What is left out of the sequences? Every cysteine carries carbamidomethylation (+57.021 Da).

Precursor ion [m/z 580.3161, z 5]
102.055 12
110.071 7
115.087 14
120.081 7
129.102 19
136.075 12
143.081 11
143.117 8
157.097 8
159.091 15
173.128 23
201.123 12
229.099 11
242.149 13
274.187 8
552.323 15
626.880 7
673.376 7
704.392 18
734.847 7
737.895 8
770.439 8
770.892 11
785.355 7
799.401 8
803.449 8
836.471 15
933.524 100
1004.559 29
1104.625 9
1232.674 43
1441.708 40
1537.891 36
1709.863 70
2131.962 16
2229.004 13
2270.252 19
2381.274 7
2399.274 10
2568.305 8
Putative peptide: AAVAWEAGKPLSIEEIEVAPPKAHEVR
Confidence: 90%
Modified residues: none; Calculated mass: 2896.5447 Da; Matched intensity: 54%; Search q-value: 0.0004; From protein: Alcohol dehydrogenase class-3 (ADH5, P11766); Order not shown by the fragments: A4-W5, A7-E14, P21-E25, V26-R27
Fragment assignments: 102.055 [E immonium], 110.071 [H immonium], 115.087 [a2], 143.081 [b2], 159.091 [W immonium], 173.128 [int. LS-CO], 201.123 [int. LS], 242.149 [b3], 274.187 [y2], 552.323 [y10(2+)], 673.376 [y12(2+)], 737.895 [y13(2+)], 836.471 [y7], 933.524 [y8], 1004.559 [y9], 1232.674 [y11], 2270.252 [y21], 2381.274 [y22-H2O], 2399.274 [y22], 2568.305 [y23-NH3]

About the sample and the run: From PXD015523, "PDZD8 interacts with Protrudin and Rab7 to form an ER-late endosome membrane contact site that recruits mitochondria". The analysed material came from Homo sapiens. Experimental condition: strain: HCT116; material: cells; treatment: DSP crosslinking; extract: immunoprecipitation, on-bead tryptic digest. Cleaved with trypsin. The peptides were measured on Q Exactive Plus. These are deconvoluted peaks, so an ion of higher charge, the precursor included, can appear at its 1+ m/z.